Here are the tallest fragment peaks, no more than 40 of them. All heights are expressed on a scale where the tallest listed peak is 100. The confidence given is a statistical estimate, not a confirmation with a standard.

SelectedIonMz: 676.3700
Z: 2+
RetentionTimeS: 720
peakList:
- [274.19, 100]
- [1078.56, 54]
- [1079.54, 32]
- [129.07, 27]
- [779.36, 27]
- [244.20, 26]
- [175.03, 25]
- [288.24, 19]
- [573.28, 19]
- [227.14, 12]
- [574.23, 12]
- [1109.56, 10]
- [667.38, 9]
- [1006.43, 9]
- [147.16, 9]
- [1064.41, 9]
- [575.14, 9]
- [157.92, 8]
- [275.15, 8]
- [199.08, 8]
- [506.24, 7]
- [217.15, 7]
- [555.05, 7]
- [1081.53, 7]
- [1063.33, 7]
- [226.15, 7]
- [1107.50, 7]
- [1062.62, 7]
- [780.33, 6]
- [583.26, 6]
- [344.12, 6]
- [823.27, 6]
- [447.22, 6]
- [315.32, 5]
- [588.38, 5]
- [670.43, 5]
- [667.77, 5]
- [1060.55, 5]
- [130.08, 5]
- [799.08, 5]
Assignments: y1 = 175.03, y2 = 274.19, y7 = 779.36, b2 = 217.15, b5 = 573.28, b6 = 670.43, b10 = 1078.56, b2-H2O = 199.08, b10-H2O = 1060.55, parent-H2O 2+ = 667.38, y7 13C = 780.33, b10 13C = 1079.54
ID: ESISRPPPVDVR
How sure: 90%
Formula: C58H98N18O19 | Theoretical neutral mass: 1350.7256 Da | Precursor mass error: -0.1 ppm | Intensity explained: 54% | Cleavages seen: 5 of 11 | From protein: SR-related and CTD-associated factor 8 (SCAF8, Q9UPN6) | Taxon: Homo sapiens | Measured neutral mass: 1350.725 Da

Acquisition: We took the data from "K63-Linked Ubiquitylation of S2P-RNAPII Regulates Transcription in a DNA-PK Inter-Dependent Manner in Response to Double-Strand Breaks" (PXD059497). This one is from Homo sapiens. The sample: strain: U2OS; material: cell lysate immunoprecipitate; treatment: neocarzinostatin; time: 30 min; antibody: S2P-RNAPII; extract: immunoprecipitation, on-bead digestion. The sample was digested using trypsin. Spectra were acquired by HCD fragmentation; the instrument was Orbitrap Fusion Lumos. Fragment masses are of low resolution, good to about 0.5 m/z.